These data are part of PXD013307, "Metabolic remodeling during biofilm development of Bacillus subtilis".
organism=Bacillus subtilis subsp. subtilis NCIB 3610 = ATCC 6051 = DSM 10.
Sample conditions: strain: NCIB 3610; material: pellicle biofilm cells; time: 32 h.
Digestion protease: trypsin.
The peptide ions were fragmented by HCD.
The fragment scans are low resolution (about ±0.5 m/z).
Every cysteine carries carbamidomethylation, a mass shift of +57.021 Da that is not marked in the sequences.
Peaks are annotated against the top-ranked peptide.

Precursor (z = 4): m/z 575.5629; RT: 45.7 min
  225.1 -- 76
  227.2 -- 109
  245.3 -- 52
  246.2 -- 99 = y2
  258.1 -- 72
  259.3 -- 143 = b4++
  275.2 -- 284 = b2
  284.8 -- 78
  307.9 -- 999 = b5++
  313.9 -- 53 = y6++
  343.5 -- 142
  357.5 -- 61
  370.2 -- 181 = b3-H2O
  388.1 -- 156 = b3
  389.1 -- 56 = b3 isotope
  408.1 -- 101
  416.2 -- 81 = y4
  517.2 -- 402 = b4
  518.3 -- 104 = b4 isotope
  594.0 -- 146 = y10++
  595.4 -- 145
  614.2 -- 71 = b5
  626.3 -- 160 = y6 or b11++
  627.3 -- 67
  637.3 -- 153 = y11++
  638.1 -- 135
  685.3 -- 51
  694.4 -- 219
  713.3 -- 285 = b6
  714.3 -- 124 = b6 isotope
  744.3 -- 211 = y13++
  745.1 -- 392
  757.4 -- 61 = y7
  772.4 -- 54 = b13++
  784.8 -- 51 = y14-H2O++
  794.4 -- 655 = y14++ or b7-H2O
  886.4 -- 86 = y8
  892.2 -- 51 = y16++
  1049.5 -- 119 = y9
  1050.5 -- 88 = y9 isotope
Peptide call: HHIEPVVTISHYEMPLGLVK [99%]
Modified residues: none
Precursor mass error: +1.3 ppm
Intensity explained: 74%
Backbone bonds with an ion: 14 of 19
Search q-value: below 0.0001
Source protein: Aryl-phospho-beta-D-glucosidase BglH (bglH, P40740)
Protein positions: 119-138
Organism: Bacillus subtilis
Stretches of unproven order: T8-I9, P15-L16, G17-L18, V19-K20